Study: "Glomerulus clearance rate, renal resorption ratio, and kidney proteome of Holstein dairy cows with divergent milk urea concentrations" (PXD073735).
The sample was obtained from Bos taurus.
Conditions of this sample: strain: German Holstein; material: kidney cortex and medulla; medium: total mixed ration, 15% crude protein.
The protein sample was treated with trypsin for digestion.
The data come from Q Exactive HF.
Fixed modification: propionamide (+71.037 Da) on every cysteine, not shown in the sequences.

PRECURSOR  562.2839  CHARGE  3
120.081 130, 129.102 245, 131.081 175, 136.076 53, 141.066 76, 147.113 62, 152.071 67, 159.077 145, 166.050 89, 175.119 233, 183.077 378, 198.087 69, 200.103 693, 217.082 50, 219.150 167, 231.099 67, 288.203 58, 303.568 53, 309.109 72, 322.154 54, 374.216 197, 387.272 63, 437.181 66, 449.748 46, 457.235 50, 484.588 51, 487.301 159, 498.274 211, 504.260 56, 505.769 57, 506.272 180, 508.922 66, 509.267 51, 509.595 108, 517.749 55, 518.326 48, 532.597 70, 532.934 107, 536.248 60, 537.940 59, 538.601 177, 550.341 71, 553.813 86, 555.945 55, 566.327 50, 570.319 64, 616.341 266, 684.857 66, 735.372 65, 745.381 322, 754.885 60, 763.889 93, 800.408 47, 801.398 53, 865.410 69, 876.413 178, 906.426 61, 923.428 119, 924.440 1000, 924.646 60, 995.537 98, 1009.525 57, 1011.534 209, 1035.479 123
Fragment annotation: {"175.119": "y1", "1011.534": "y9", "506.272": "y9^2+", "131.081": "a2", "159.077": "b2", "509.595": "y14^3+", "763.889": "y14^2+", "141.066": "b2-H2O", "550.341": "y4", "198.087": "b3-H2O", "684.857": "y12^2+", "735.372": "y13^2+", "570.319": "y10^2+", "387.272": "y3", "754.885": "y14-H2O^2+", "288.203": "y2", "136.076": "imm Y", "449.748": "y8^2+"}
ID: ASGTNDKP(+15.99)GGPHYVLR
Match confidence: favoured, 70%
Precursor neutral mass: 1683.830 Da